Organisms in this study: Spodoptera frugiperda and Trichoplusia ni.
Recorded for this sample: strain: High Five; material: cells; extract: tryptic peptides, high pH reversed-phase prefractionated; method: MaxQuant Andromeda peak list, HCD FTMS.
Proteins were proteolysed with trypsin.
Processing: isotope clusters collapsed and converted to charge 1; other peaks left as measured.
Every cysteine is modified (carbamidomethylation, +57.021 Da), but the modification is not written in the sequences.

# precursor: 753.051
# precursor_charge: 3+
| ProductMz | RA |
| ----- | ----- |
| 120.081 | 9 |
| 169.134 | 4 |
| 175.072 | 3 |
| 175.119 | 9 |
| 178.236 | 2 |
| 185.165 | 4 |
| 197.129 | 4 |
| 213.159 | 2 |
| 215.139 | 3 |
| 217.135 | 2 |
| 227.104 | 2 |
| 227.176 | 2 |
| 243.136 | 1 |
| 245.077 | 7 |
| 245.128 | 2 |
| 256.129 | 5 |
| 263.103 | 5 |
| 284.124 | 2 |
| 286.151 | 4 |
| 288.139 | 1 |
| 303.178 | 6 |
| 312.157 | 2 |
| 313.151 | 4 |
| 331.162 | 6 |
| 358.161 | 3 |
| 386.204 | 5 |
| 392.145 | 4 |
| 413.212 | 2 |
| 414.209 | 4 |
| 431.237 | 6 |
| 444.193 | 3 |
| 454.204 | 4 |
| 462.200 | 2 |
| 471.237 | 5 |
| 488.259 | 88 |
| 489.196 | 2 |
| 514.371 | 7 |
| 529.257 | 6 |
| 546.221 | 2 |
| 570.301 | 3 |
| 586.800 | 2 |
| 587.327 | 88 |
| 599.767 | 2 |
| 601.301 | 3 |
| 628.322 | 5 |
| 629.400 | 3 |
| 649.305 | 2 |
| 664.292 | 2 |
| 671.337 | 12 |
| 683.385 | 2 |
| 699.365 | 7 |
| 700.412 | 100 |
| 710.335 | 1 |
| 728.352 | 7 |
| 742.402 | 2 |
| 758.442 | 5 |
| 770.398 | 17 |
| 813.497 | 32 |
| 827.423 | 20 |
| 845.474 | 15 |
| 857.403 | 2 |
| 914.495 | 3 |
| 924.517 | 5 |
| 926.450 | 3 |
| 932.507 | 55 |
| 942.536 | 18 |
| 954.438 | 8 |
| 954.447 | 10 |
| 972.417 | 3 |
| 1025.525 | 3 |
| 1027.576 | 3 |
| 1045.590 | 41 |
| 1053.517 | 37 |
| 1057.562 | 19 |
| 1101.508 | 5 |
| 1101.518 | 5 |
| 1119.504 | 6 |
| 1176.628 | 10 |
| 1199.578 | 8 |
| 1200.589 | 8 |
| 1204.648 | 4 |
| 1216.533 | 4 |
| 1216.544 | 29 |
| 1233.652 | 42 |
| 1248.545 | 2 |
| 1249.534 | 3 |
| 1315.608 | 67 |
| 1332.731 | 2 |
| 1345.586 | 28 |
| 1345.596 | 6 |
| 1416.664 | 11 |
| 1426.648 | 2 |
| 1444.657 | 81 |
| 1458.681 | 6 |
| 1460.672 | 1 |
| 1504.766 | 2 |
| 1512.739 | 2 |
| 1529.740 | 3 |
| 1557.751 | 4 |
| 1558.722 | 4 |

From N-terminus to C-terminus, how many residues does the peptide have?
21 residues.

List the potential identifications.
VPFFHAAGPEFDEILVGQGAR
Certainty: secure, 99%

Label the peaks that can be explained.
700.412 = y7 | 488.259 = y5 | 587.327 = y6 | 1444.657 = b13 | 1315.608 = b12 | 1053.517 = b10 | 813.497 = y8 | 827.423 = b8 | 1057.562 = y10 | 942.536 = y9 | 770.398 = b7 | 1416.664 = a13 | 175.119 = y1 | 120.081 = immonium F | 1200.589 = b11 | 245.077 = int DE | 699.365 = b6 | 431.237 = y4 | 529.257 = int PFFH | 303.178 = y3 | 471.237 = y5-NH3 | 263.103 = int FD | 628.322 = b5 | 924.517 = y9-H2O | 286.151 = y3-NH3 | 197.129 = b2 | 392.145 = int EFD | 1557.751 = b14 | 1204.648 = y11 | 169.134 = a2 | 185.165 = int LV-CO | 414.209 = b8^2 | 1529.740 = a14 | 1025.525 = a10 | 358.161 = int DEI | 570.301 = y6-NH3 | 215.139 = int EI-CO | 217.135 = int PF-CO | 489.196 = int PEFD | 284.124 = int GPE | 245.128 = int PF | 213.159 = int LV | 1426.648 = b13-H2O | 227.104 = int PE | 683.385 = y7-NH3 | 742.402 = a7 | 227.176 = int IL | 649.305 = b12-H2O^2 | 243.136 = int EI